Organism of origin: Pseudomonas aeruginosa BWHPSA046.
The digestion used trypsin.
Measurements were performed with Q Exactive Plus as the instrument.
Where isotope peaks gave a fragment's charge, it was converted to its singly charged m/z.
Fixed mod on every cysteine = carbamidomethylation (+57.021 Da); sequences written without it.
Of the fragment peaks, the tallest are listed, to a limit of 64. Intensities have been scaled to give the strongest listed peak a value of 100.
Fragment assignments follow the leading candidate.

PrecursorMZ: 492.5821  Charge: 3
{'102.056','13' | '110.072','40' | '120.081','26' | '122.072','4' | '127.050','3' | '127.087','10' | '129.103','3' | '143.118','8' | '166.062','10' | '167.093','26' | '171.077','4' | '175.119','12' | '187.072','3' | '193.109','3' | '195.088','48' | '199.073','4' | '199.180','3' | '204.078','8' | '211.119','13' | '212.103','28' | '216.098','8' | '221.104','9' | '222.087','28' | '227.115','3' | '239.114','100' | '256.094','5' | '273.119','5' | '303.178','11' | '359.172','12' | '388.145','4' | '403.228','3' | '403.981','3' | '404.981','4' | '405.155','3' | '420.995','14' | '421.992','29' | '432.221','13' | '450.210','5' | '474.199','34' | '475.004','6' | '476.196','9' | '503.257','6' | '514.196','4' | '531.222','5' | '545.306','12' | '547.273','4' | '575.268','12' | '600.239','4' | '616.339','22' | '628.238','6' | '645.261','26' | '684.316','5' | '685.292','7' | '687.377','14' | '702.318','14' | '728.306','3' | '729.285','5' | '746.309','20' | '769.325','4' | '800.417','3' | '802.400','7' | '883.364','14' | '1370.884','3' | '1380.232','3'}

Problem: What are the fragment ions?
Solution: y(1) +R at 175.119, y(2) +Q at 303.178, y(3) +E at 432.221, y(4) +I at 545.306, y(5) +A at 616.339, y(7) +GE at 802.400, b(3) +CPF at 405.155, b(4) +A at 476.196, b(5) +V at 575.268, a(5) at 547.273, immonium E at 102.056, immonium F at 120.081

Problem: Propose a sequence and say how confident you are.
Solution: CPFAVVGEAIEQR
Probability correct: 99%

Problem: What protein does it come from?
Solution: Phosphoribosylformylglycinamidine synthase (purL, Q9HXN2), residues 570 to 582.

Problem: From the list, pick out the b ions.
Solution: b3, b4 and b5.